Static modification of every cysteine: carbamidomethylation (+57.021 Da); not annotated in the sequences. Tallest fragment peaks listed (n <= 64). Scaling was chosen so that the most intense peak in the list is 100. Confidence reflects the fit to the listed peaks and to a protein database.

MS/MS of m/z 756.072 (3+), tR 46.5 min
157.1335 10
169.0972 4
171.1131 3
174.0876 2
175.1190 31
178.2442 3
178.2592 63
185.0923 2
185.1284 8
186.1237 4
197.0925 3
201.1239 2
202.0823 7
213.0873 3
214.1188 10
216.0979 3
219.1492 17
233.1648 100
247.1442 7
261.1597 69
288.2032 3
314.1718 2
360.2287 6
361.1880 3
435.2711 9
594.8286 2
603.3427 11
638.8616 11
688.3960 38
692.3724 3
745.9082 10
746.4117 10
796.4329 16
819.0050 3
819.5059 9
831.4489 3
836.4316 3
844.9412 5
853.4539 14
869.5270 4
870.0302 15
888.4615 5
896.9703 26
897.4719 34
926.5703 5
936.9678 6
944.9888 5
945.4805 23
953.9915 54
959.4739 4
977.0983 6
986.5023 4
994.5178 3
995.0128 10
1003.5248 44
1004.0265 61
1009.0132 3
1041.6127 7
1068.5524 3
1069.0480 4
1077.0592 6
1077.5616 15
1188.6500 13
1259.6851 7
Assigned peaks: 175.1190 = y1, 288.2032 = y2, 435.2711 = y3, 692.3724 = y5, 603.3427 = y9 2+, 638.8616 = y10 2+, 688.3960 = y11 2+, 745.9082 = y12 2+, 796.4329 = y13 2+, 853.4539 = y14 2+, 896.9703 = y15 2+, 953.9915 = y16 2+, 1003.5248 = y17 2+, 1077.0592 = y18 2+, 261.1597 = b2, 360.2287 = b3, 831.4489 = y6-NH3, 1188.6500 = y9-NH3, 594.8286 = y9-NH3 2+, 1259.6851 = y10-NH3, 844.9412 = y14-NH3 2+, 888.4615 = y15-NH3 2+, 944.9888 = y16-H2O 2+, 945.4805 = y16-NH3 2+, 994.5178 = y17-H2O 2+, 995.0128 = y17-NH3 2+, 1068.5524 = y18-NH3 2+, 233.1648 = a2, 169.0972 = internal AP, 171.1131 = internal VA, 174.0876 = internal NS-CO, 186.1237 = internal VN-CO, 202.0823 = internal NS, 214.1188 = internal VN, 216.0979 = internal NT, 219.1492 = internal FV-CO, 247.1442 = internal FV, 361.1880 = internal FVN, 746.4117 = y12 2+ isotope, 897.4719 = y15 2+ isotope, 1004.0265 = y17 2+ isotope, 1069.0480 = y18-NH3 2+ isotope, 1077.5616 = y18 2+ isotope
Proposed sequence: IFVNSNTDVAPFLRQEFIR
Conf.: confident
Modifications: none
Elemental formula: C104H160N28O29
Matched intensity: 81%
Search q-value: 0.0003
Protein match: Probable ATP-dependent RNA helicase DDX27 (DDX27, Q96GQ7)
Organism: Homo sapiens
Residues the ladder does not order: P11-R14, Q15-E16

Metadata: Sample species: Homo sapiens. Digested with trypsin. Instrument and fragmentation method: Orbitrap Fusion Lumos, HCD.